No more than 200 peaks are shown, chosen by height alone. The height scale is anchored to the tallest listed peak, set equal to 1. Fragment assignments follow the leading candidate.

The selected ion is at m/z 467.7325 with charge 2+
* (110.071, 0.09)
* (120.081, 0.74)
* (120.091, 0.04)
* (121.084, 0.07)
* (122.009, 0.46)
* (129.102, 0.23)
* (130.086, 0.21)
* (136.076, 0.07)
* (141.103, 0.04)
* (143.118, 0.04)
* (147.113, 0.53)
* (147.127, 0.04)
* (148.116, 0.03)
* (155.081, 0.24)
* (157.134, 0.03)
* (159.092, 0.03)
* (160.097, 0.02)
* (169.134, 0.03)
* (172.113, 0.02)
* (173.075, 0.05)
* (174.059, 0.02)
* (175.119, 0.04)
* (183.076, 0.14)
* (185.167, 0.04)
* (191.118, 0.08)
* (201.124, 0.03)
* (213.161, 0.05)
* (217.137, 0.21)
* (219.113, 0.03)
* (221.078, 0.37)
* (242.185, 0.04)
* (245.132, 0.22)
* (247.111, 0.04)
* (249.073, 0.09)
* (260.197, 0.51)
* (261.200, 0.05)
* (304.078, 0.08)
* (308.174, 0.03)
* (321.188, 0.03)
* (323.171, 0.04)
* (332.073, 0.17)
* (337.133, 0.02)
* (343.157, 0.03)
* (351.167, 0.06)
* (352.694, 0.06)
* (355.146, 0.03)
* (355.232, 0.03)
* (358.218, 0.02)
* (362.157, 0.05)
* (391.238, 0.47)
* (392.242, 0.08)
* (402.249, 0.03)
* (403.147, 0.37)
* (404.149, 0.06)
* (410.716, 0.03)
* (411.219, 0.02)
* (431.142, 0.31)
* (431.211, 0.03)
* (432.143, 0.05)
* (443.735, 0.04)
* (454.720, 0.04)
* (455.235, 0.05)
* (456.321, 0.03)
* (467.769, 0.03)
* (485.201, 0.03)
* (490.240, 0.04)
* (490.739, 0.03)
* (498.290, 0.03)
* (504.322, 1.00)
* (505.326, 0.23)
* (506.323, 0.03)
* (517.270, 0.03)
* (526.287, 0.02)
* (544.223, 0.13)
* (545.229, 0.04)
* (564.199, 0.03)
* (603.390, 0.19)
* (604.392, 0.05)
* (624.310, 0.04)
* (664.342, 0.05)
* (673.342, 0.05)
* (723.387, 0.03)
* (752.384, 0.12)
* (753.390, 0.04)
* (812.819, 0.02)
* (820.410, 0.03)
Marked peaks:
129.102 y1-H2O
130.086 y1-NH3
147.113 y1
148.116 y1 M+1
155.081 a2
183.076 b2
185.167 int(VL-CO)
213.161 int(VL)
217.137 int(LM-CO)
221.078 int(C[+45.9877]V-CO)
242.185 y2-H2O
245.132 int(LM)
249.073 int(C[+45.9877]V)
260.197 y2
261.200 y2 M+1
304.078 a3
332.073 b3
358.218 int(LMI)
362.157 int(C[+45.9877]VL)
391.238 y3
392.242 y3 M+1
403.147 a4
404.149 a4 M+1
431.142 b4
432.143 b4 M+1
504.322 y4
505.326 y4 M+1
544.223 b5
545.229 b5 M+1
603.390 y5
604.392 y5 M+1
752.384 y6
753.390 y6 M+1
Top candidate: [-17.0265]-QAC[+45.9877]VLMIK
Confidence in the match: 99%
PTMs: cyclisation to pyroglutamate on the N-terminus and methylthio (MMTS) blocking on C3; Calculated mass: 933.4486 Da; Organism: Rattus norvegicus; Observed mass: 933.450 Da

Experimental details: Source species: Rattus norvegicus. Protein digestion was performed with trypsin. The instrument in this experiment was Orbitrap Exploris 480; ions were fragmented by HCD.